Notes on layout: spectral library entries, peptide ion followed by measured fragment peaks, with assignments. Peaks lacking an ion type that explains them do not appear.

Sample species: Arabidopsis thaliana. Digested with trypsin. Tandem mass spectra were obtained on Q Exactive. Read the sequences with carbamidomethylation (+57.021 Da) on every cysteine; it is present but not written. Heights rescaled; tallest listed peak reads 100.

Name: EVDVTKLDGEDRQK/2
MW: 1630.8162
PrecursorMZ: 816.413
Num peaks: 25
129.102 100 y1-H2O
130.086 9 y1-NH3
147.113 42 y1
201.123 47 a2
211.108 23 b2-H2O
215.103 4 int. VD
230.150 35 int. TK
316.149 10 a3
326.134 65 b3-H2O
344.146 57 b3
431.272 38 y3
443.216 8 b4
526.251 10 b5-H2O
544.263 4 b5
544.788 9 y9++
546.298 24 y4
595.309 15 y10++
702.354 10 y12++
732.364 93 y6
807.403 28 precursor-H2O++
847.391 72 y7
960.480 99 y8
1088.571 59 y9
1189.615 69 y10
1403.732 16 y12
Confidence in the match: confident

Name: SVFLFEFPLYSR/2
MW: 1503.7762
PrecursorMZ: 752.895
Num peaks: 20
120.081 100 Imm-F
136.076 18 Imm-Y
159.113 23 a2
175.119 17 y1
183.150 10 int. PL-CO
187.108 24 b2
211.145 12 int. PL
233.165 16 int. FL-CO
245.128 2 y2-NH3
261.160 11 int. FL
277.118 7 int. FE
316.168 2 b3-H2O
334.176 18 b3
358.213 1 int. FPL
618.328 2 y5-NH3
635.351 17 y5
782.422 20 y6
911.463 16 y7
1058.532 30 y8
1171.620 8 y9
Confidence in the match: confident